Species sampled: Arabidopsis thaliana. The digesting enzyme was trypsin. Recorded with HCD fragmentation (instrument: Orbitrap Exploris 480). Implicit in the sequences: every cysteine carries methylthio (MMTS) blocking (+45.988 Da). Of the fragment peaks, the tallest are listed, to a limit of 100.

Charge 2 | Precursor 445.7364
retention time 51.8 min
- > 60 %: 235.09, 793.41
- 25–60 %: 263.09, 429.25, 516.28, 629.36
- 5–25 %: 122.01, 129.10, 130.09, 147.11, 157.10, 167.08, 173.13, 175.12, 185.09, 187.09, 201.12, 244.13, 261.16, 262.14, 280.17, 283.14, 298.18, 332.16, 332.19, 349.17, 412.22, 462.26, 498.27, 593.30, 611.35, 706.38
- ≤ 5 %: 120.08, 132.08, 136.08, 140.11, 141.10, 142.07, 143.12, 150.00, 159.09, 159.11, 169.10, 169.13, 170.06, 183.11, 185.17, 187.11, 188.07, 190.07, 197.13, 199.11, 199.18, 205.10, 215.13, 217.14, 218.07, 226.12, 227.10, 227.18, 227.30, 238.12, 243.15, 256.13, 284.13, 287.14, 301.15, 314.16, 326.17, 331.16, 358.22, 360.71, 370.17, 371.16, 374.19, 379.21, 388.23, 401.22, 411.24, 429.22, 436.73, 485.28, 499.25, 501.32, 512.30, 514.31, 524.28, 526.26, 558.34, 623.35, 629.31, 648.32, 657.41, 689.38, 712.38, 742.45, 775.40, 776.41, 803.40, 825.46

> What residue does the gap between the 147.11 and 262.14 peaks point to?
The peaks are 115.03 apart, matching aspartate (D) with residue mass 115.03.

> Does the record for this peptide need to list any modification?
No, none to report.

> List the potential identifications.
PSLMLSDK
Chance of being right: 0.99

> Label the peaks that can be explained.
y1-H2O (129.10); y1-NH3 (130.09); y1 (147.11); a2 (157.10); b2-H2O (167.08); b2 (185.09); y2-H2O (244.13); y2 (262.14); b3-H2O (280.17); b3 (298.18); internal-SLM-H2O (314.16); y3-H2O (331.16); internal-SLM (332.16); y3 (349.17); internal-LML (358.22); a4 (401.22); b4 (429.22); parent-H2O²⁺ (436.73); y4 (462.26); y5 (593.30); y6 (706.38); y7-H2O (775.40); y7 (793.41)